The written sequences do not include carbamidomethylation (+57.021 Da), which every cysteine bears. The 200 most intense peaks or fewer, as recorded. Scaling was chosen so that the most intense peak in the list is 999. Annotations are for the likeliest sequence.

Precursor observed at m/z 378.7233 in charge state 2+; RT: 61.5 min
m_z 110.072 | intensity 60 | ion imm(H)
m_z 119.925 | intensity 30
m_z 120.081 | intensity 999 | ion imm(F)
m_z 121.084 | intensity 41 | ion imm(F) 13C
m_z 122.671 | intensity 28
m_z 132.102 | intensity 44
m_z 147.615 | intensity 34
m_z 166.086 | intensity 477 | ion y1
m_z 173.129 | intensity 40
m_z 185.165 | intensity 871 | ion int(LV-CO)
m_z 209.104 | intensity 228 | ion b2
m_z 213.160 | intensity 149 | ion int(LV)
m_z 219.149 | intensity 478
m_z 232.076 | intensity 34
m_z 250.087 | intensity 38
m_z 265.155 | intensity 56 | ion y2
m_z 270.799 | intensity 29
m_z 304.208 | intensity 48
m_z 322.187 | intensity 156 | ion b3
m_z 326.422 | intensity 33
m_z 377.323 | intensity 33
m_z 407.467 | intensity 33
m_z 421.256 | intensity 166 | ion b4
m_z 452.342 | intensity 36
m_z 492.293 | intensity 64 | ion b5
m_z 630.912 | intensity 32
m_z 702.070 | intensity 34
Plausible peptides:
  AHLVAVF: 98%
Mods: none
Chemical formula: C37H57N9O8
Calculated mass: 755.4330 Da
Explained intensity: 76%
From protein: Annexin A11 (ANXA11, P50995)
Specificity: one end was not made by the enzyme
Residues the ladder does not order: A1-H2

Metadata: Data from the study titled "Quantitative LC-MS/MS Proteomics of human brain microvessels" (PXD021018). Sample species: Homo sapiens. Brain microvessel protein solubilised with sodium deoxycholate, FASP digestion with Lys-C and trypsin, C18 desalting; 180 min reversed-phase gradient on UltiMate 3000 nanoLC coupled to Q Exactive HF, positive mode data-dependent acquisition. Sample details: material: brain microvessels; extract: tryptic peptides (FASP). Protein digestion was performed with trypsin. Instrument: Q Exactive HF (fragmentation by HCD).